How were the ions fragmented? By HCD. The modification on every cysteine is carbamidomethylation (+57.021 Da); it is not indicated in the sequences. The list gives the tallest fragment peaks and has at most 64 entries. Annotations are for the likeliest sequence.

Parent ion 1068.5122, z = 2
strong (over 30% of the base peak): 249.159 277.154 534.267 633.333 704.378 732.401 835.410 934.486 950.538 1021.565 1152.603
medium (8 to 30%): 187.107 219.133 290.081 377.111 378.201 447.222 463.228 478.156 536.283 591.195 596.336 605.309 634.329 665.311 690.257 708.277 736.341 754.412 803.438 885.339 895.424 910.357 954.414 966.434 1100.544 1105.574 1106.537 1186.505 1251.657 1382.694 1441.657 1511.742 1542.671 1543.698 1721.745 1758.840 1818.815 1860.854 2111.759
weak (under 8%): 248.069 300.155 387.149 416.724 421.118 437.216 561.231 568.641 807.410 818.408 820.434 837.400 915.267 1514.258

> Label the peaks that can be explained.
| m/z | ion |
|---|---|
| 219.13 | y2 +SL |
| 754.41 | y7 |
| 950.54 | y9 +PV |
| 1021.57 | y10 +A |
| 1152.60 | y11 +M |
| 1251.66 | y12 +V |
| 1382.69 | y13 +M |
| 1511.74 | y14 +E |
| 1758.84 | y16 +SC |
| 277.15 | b2 +YI |
| 378.20 | b3 +T |
| 885.34 | b7 |
| 1186.51 | b10 +VMA |
| 1818.82 | b16 |
| 447.22 | b4-H2O |
| 249.16 | a2 |
| 300.16 | int. EAV |
| 377.11 | int. SCE |
| 421.12 | int. CEM |
| 437.22 | int. VHEA |
| 463.23 | int. PVHE |
| 478.16 | int. TSCE |
| 534.27 | int. PVHEA |
| 633.33 | int. PVHEAV |

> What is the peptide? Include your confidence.
YITSCEMVMAPVHEAVVSL
Match confidence: confident
Could also be: none found

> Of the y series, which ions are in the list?
y2, y7, y9, y10, y11, y12, y13, y14 and y16.

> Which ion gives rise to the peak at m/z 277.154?
m/z 277.154, ion b2, the first 2 residues (YI), charge 1+.

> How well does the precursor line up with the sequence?
The deviation from the calculated m/z of 1068.5123 is -0.1 ppm.

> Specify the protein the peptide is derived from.
THO complex subunit 2 (THOC2, Q8NI27), residues 849 to 867.